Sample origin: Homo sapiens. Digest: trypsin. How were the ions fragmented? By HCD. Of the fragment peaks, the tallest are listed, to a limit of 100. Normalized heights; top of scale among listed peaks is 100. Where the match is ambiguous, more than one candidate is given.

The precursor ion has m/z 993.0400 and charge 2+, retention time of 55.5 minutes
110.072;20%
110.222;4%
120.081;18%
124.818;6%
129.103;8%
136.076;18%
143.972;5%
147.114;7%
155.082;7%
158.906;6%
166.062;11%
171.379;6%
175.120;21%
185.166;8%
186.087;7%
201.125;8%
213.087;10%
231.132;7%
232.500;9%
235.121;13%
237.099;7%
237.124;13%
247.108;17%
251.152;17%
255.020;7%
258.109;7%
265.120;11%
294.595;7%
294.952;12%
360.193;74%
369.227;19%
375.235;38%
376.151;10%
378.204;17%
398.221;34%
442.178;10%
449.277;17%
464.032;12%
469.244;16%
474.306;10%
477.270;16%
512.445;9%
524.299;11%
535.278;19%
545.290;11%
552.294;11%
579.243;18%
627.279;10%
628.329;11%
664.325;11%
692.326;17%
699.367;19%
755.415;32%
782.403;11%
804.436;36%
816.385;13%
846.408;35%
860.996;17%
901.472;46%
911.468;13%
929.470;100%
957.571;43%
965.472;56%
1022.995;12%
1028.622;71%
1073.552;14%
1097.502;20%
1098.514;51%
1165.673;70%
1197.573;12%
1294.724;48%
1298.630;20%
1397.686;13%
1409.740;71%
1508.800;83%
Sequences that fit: {"YTLVVDEHAQLELVSLR": "confident, 99%"}
PTMs: none
Molecular formula: C89H145N23O28
Calculated mass: 1984.0629 Da
Precursor error: +1.3 ppm
Explained intensity: 45%
Bonds covered: 11 of 16
Protein match: C-Jun-amino-terminal kinase-interacting protein 1 (MAPK8IP1, Q9UQF2)
Protein's organism: Homo sapiens
Stretches of unproven order: Y1-T2, Q10-L13, S15-L16
Matched peaks:
H immonium 110.07
Y immonium 136.08
y(1) 175.12
internal-SL 201.13
a(2) 237.12
b(2)-H2O 247.11
b(2) 265.12
b(3)-H2O 360.19
y(3) 375.24
b(3) 378.20
a(4) 449.28
y(4) 474.31
b(4) 477.27
y(14)²⁺ 804.44
y(15)²⁺ 861.00
y(8) 957.57
y(9) 1028.62
y(10) 1165.67
y(11) 1294.72
y(12) 1409.74
y(13) 1508.80